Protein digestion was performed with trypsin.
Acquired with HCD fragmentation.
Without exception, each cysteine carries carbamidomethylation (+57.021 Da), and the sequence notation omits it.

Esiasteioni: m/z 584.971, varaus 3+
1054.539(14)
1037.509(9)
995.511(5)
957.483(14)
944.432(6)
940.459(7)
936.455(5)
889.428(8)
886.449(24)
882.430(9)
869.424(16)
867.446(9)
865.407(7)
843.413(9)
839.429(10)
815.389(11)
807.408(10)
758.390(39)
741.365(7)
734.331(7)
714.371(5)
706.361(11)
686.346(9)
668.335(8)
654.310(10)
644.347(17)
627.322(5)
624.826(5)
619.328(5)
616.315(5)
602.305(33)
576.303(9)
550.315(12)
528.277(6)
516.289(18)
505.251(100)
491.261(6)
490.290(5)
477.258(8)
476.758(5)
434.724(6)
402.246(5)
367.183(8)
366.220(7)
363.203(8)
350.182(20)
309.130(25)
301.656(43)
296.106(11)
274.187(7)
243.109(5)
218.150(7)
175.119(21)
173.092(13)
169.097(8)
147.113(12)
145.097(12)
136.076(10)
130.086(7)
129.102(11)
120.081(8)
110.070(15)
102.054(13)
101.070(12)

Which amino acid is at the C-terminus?
The residue is arginine (R).

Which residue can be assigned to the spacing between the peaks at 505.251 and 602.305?
Difference 97.054, in line with proline (P) (residue mass 97.053).

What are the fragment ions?
175.12 = y1; 274.19 = y2; 402.25 = y3; 516.29 = y4; 644.35 = y5; 758.39 = y6; 886.45 = y7; 957.48 = y8; 1054.54 = y9; 576.30 = y10^2; 624.83 = y11^2; 309.13 = b2; 505.25 = b4; 602.31 = b5; 301.66 = b5^2; 350.18 = b6^2; 867.45 = b8; 995.51 = b9; 627.32 = y5-NH3; 741.37 = y6-NH3; 869.42 = y7-NH3; 940.46 = y8-NH3; 1037.51 = y9-NH3; 616.32 = y11-NH3^2; 714.37 = y13-NH3^2; 477.26 = a4; 169.10 = internal-PA; 243.11 = internal-QN; 363.20 = internal-PPPA; 491.26 = internal-PPPAQ; 101.07 = immonium Q; 110.07 = immonium H

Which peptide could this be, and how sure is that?
(carb)-QHPVPPPAQNQNQVR
ID confidence: 99%

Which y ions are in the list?
y1, y2, y3, y4, y5, y6, y7, y8, y9, y10 and y11.

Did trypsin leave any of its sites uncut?
None.

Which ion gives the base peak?
The ion observed at m/z 505.251 is b4. It represents the first 4 residues (QHPV), charge 1+.

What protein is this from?
Zyxin (ZYX, Q15942), residues 329 to 343.